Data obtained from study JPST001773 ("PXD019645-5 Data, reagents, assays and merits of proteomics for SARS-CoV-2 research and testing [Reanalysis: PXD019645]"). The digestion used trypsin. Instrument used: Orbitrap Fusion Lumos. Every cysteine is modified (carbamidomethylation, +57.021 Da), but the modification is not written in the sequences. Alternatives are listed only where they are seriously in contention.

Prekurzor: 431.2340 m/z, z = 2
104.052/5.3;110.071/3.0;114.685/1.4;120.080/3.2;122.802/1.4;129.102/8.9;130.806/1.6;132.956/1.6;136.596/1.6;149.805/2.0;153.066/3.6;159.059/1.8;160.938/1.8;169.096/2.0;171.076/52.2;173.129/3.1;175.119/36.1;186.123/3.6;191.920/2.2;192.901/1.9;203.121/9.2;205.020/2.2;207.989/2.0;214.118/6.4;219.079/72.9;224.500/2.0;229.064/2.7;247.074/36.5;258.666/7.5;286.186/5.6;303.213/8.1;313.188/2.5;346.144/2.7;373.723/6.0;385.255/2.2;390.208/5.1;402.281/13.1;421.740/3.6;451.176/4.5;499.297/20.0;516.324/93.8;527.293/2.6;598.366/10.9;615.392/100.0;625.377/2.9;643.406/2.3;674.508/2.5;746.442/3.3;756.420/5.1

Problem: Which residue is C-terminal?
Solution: Arginine [R].

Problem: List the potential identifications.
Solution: DMVNVKR (99%)

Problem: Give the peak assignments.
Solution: y1 (175.119); y2 (303.213); y3 (402.281); y4 (516.324); y4^2+ (258.666); y5 (615.392); y6^2+ (373.723); b2 (247.074); b3 (346.144); y2-NH3 (286.186); y3-NH3 (385.255); y4-NH3 (499.297); y5-NH3 (598.366); b2-H2O (229.064); a2 (219.079); int(VN-CO) (186.123); int(VN) (214.118); int(VNV) (313.188); M immonium (104.052)

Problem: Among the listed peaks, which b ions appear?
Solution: b2 and b3.

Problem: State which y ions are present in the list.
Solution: y1, y2, y3, y4, y5 and y6.